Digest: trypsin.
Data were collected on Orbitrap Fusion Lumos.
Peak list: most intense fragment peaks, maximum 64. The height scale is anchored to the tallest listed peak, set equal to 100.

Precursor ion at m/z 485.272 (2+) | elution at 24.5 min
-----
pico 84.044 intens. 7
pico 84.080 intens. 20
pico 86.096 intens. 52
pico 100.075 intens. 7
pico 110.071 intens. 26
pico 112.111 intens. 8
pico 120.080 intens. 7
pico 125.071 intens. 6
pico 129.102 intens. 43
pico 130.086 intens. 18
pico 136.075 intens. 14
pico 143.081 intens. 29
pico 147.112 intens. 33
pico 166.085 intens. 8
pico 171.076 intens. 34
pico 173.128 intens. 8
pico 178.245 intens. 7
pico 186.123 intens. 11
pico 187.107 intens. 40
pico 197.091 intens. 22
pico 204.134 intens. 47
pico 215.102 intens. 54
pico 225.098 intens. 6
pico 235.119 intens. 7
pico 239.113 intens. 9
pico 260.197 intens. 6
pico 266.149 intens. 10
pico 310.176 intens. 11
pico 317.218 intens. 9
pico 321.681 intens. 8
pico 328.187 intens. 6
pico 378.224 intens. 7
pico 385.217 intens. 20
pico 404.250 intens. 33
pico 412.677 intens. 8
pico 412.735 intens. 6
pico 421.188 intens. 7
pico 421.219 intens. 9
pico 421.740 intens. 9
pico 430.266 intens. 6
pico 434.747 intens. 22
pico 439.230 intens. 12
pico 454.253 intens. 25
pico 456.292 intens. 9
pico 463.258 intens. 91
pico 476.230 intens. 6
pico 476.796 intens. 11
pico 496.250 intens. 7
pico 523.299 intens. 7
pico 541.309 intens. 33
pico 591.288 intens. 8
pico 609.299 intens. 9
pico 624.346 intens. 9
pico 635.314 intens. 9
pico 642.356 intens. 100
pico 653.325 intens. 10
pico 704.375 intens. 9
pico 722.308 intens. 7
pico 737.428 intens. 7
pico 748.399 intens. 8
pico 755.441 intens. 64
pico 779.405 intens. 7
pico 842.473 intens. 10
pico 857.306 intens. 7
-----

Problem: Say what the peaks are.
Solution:
ion	m/z
y1	147.112
y2	204.134
y3	317.218
y4	404.250
y5	541.309
y6	642.356
y6^2	321.681
y7	755.441
y7^2	378.224
y8	842.473
y8^2	421.740
b2	215.102
b3	328.187
b6	653.325
y1-18	129.102
y1-17	130.086
y2-18	186.123
y5-18	523.299
y6-18	624.346
y7-18	737.428
y8-18^2	412.735
b2-18	197.091
b3-18	310.176
b6-18	635.314
b7-18	748.399
a1	100.075
a2	187.107
internal HS	225.098
internal TH	239.113
internal SITH	439.230
immonium K-17	84.080
immonium L/I	86.096
immonium H	110.071

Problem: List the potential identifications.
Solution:
1) [+26.0157]-TSITHSIGK, fairly confident

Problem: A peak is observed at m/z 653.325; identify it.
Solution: m/z 653.325 is labelled b6, which refers to the first 6 residues (TSITHS), charge 1+.

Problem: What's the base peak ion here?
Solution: That's y6 at m/z 642.356, in other words the last 6 residues (THSIGK), charge 1+.